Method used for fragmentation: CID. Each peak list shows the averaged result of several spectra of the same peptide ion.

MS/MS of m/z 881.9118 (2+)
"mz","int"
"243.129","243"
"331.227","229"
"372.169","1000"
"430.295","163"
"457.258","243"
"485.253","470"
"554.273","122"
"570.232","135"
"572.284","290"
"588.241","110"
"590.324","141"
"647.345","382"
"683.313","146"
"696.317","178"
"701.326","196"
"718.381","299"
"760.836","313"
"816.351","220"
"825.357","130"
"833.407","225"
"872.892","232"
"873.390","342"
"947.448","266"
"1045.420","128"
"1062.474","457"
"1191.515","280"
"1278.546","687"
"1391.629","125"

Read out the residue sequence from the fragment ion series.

Since the precursor at m/z 881.9118 has charge 2+, its neutral mass is 1761.809 Da.

y series, reading in from the C-terminus, initial value water plus a proton (19.018):
y 331.227: +312.209 = possibly R + R
y 430.295: +99.068 = V
y 590.324: +160.029 = possibly C + G
y 647.345: +57.021 = G
y 718.381: +71.036 = A
y 833.407: +115.026 = D
y 947.448: +114.041 = N
y 1062.474: +115.026 = D
y 1191.515: +129.041 = E
y 1278.546: +87.031 = S
y 1391.629: +113.083 = L/I
What is left from the last y ion to MH+: 371.19 = residues not identified by this step

Reading from the N-terminal end, the b series starts at a proton (1.007):
b2 243.129: +242.122 = possibly E + L/I, or K + N
b3 372.169: +129.040 = E
b4 485.253: +113.084 = L/I
b5 572.284: +87.031 = S
b6 701.326: +129.042 = E
b7 816.351: +115.025 = D
b9 1045.420: +229.069 = possibly D + N

That gives {242.122}ELSEDNDAG{160.029}V{312.209}; these steps do not settle the rest. Read L as L or I.

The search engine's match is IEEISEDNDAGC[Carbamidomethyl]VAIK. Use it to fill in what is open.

IE weighs 242.127, for the gap of 242.122.
C[Carbamidomethyl] weighs 160.031, for the gap of 160.029.
AIK weighs 312.216, for the gap of 312.209.
Its calculated mass is 1761.809 Da, and the precursor gives 1761.809.

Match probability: 99%
Assignments: 331.227 [y3 +AIK], 430.295 [y4 +V], 590.324 [y5 +C[Carbamidomethyl]], 647.345 [y6 +G], 718.381 [y7 +A], 833.407 [y8 +D], 947.448 [y9 +N], 1062.474 [y10 +D], 1191.515 [y11 +E], 1278.546 [y12 +S], 1391.629 [y13 +I], 696.317 [y13++], 760.836 [y14++ +E], 825.357 [y15++ +E], 243.129 [b2 +IE], 372.169 [b3 +E], 485.253 [b4 +I], 572.284 [b5 +S], 701.326 [b6 +E], 816.351 [b7 +D], 1045.420 [b9 +ND], 554.273 [b5-H2O], 683.313 [b6-H2O], 457.258 [a4], 872.892 [parent-H2O++], 873.390 [parent-NH3++]